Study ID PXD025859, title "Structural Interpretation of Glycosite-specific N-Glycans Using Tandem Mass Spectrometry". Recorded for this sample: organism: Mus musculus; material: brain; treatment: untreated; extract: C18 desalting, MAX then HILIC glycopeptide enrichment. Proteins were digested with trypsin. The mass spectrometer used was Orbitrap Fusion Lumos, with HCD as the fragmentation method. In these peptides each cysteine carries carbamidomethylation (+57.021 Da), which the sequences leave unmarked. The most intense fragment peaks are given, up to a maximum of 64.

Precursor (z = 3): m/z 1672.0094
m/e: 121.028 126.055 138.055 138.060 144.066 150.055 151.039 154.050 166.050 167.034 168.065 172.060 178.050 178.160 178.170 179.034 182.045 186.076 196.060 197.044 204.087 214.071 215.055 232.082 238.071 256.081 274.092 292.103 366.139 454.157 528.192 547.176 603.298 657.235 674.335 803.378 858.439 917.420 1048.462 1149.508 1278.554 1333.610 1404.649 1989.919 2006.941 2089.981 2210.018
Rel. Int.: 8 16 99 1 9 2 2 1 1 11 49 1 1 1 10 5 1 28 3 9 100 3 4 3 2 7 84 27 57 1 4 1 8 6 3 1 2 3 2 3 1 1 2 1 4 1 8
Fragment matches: ox HexNAc fragment = 138.055, ox HexNAc fragment = 144.066, ox HexNAc-2H2O = 168.065, ox HexNAc-H2O = 186.076, ox HexNAc = 204.087, ox NeuAc-H2O = 274.092, ox NeuAc = 292.103, ox HexHexNAc = 366.139, ox Hex2HexNAc = 528.192, y5 = 603.298, ox HexHexNAcNeuAc = 657.235, y6 = 674.335, y7 = 803.378, b8 = 858.439, y8 = 917.420, y9 = 1048.462, y10 = 1149.508, y11 = 1278.554, b12 = 1333.610, b13 = 1404.649, Y0 = 2006.941, Y1 = 2210.018
Sequence: AVISMLNETMNEAPEETK plus an N-glycan near 3007 Da; its composition is open
ID confidence: fairly confident
Also possible: none close
Neutral mass: 5013.006 Da